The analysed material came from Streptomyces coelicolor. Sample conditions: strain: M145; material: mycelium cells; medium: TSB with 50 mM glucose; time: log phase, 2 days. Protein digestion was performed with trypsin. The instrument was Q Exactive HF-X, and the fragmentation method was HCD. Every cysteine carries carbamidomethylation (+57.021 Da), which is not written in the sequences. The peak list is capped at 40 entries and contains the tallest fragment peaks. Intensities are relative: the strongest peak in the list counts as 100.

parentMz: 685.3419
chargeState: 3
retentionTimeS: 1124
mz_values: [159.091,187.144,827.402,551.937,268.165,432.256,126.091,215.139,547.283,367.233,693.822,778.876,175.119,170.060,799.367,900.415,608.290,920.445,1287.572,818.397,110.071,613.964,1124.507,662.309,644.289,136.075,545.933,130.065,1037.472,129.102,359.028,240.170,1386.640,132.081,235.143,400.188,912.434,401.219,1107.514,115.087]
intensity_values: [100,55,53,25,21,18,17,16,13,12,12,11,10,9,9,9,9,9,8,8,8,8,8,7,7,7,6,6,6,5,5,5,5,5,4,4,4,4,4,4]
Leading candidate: TLWPK[Acetyl]VYSHTHDDGTVR, 99%
Molecular formula: C92H136N26O28 | Calculated mass: 2053.0017 Da | Error: +1.0 ppm | Backbone bonds with an ion: 13 of 16 | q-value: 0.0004 | Order not fixed by the main ion series: T1-L2, G14-V16
Assigned peaks:
175.119 y1
432.256 y4
547.283 y5
662.309 y6
799.367 y7
400.188 y7++
900.415 y8
1037.472 y9
1124.507 y10
1287.572 y11
644.289 y11++
1386.640 y12
693.822 y12++
778.876 y13++
827.402 y14++
551.937 y14+++
920.445 y15++
613.964 y15+++
215.139 b2
401.219 b3
818.397 y14-H2O++
187.144 a2
240.170 int. PK[Acetyl]-CO
268.165 int. PK[Acetyl]
367.233 int. PK[Acetyl]V
110.071 imm H
126.091 imm K(ac)-NH3
136.075 imm Y
159.091 imm W